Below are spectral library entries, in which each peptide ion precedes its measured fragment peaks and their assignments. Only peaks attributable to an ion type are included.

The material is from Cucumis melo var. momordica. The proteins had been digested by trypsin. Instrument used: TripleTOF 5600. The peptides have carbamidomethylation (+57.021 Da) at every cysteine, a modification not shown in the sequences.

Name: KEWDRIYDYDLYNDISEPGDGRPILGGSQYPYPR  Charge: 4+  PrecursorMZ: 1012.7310
136.076|13% "immonium Y", 201.122|2% "IS internal"
230.077|2% "ND internal", 255.146|2% "y2-NH3+"
272.170|2% "y2+", 278.116|1% "YN internal"
392.182|2% "IYD internal", 393.141|4% "YND internal"
483.233|2% "PGDGR internal", 506.223|3% "DLYN internal"
532.295|3% "y4+", 715.352|2% "b5+"
828.438|1% "b6+", 830.886|5% "b12++"
991.498|6% "b7+", 1106.524|18% "b8+"
1110.008|2% "b17++", 1269.591|1% "b9+"
1347.708|6% "y12+", 1384.621|54% "b10+"
1469.707|5% "a11+", 1497.698|18% "b11+"
1560.825|27% "y14+", 1732.890|2% "y16+"
1774.817|3% "b13+", 1812.910|2% "y17-NH3+"
1829.933|100% "y17+", 1872.809|6% "b14-NH3+"
1889.834|24% "b14+", 1958.968|16% "y18+"
2002.921|5% "b15+", 2046.008|50% "y19+"
2159.086|25% "y20+", 2274.110|29% "y21+"
2370.170|2% "y22-H2O+", 2371.142|2% "y22-NH3+"
2388.161|46% "y22+", 2551.227|17% "y23+"
2942.377|3% "y26+"
Chance of being right: 0.99

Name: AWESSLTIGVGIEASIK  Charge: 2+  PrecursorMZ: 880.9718
129.102|13% "y1-H2O+", 159.094|21% "immonium W"
258.124|24% "b2+", 656.314|15% "b6-H2O+"
717.420|38% "y7+", 757.343|11% "b7-H2O+"
816.491|11% "y8+", 873.505|100% "y9+"
927.465|18% "b9-H2O+", 986.584|42% "y10+"
1087.638|51% "y11+", 1200.714|13% "y12+"
1374.797|22% "y14+"
Chance of being right: 0.99

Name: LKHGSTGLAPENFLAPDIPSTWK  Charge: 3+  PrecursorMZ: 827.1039
120.081|5% "immonium F", 129.102|4% "y1-H2O+"
213.085|3% "PD internal", 227.102|2% "PE internal"
326.173|2% "PDI internal", 341.145|8% "PEN internal"
488.215|4% "PENF internal", 507.770|2% "y9++"
618.325|37% "y5+", 672.330|2% "PENFLA internal"
714.379|5% "y6-NH3+", 731.409|7% "y6+"
794.451|5% "b8+", 846.439|3% "y7+"
865.488|30% "b9+", 943.488|100% "y8+"
1014.525|46% "y9+", 1091.586|5% "b11+"
1127.611|24% "y10+", 1205.627|7% "b12+"
1274.672|5% "y11+", 1324.700|5% "a13+"
1352.697|22% "b13+", 1388.720|2% "y12+"
1437.782|4% "a14+", 1465.775|12% "b14+"
1536.817|5% "b15+"
Chance of being right: 0.99